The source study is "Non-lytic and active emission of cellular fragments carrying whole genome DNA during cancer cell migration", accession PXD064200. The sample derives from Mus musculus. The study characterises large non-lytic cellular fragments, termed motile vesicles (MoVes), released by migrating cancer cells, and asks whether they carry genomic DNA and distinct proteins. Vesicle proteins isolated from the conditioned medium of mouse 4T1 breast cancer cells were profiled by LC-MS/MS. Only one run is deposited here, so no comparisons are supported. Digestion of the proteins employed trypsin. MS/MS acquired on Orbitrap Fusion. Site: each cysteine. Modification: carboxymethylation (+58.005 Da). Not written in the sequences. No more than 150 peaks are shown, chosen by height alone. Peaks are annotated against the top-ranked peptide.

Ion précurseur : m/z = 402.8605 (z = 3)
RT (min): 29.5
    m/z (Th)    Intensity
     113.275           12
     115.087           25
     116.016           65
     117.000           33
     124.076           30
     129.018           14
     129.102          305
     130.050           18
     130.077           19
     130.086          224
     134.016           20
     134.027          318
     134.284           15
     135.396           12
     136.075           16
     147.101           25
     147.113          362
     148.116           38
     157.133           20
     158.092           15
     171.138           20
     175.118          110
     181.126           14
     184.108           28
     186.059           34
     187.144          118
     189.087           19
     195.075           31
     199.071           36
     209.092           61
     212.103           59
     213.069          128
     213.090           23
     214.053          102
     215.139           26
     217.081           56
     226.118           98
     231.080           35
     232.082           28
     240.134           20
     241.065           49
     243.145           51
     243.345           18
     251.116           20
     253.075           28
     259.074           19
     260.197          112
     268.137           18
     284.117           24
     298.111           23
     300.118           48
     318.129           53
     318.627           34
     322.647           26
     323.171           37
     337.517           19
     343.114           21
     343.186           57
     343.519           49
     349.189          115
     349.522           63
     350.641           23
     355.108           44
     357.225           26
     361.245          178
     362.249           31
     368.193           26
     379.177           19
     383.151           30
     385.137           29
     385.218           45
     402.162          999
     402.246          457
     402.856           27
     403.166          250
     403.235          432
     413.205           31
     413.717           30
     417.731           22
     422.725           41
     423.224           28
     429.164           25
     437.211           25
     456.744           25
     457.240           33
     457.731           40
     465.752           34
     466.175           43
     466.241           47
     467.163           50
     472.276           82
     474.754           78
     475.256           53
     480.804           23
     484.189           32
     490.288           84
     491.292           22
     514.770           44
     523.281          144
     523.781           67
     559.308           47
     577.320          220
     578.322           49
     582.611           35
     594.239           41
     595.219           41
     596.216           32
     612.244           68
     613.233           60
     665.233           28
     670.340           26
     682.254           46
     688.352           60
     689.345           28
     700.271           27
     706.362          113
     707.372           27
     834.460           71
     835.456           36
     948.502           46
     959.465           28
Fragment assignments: {"129.102": "y1-H2O", "130.086": "y1-NH3", "134.027": "a1", "147.113": "y1", "148.116": "y1 13C", "181.126": "y3(2+)", "184.108": "int(PN-CO)", "187.144": "int(TI-CO)", "189.087": "int(ES-CO)", "199.071": "int(ES-H2O)", "212.103": "int(PN)", "215.139": "int(TI)", "217.081": "int(ES)", "231.080": "a2", "241.065": "b2-H2O", "243.145": "int(NK)", "259.074": "b2", "260.197": "y2", "300.118": "int(SET-H2O)", "318.129": "int(SET)", "349.189": "y9(3+)", "349.522": "y9(3+) 13C", "355.108": "b3-H2O", "361.245": "y3", "362.249": "y3 13C", "417.731": "y7(2+)", "465.752": "y8-H2O(2+)", "466.241": "y8-NH3(2+)", "472.276": "y4-H2O", "474.754": "y8(2+)", "475.256": "y8(2+) 13C", "484.189": "b4-NH3", "490.288": "y4", "491.292": "y4 13C", "514.770": "y9-NH3(2+)", "523.281": "y9(2+)", "523.781": "y9(2+) 13C", "559.308": "y5-H2O", "577.320": "y5", "578.322": "y5 13C", "612.244": "b5-H2O", "613.233": "b5-NH3", "688.352": "y6-H2O", "706.362": "y6", "707.372": "y6 13C", "834.460": "y7", "835.456": "y7 13C", "948.502": "y8"}
Candidate sequences: {"CPNKESETIK": "99%"}
Monoisotopic mass: 1205.5598 Da | Intensity explained: 47% | Bond coverage: 9 of 9 | Protein: Integrin beta-1 (Itgb1, P09055) | Taxon: Mus musculus | Order taken from the database: none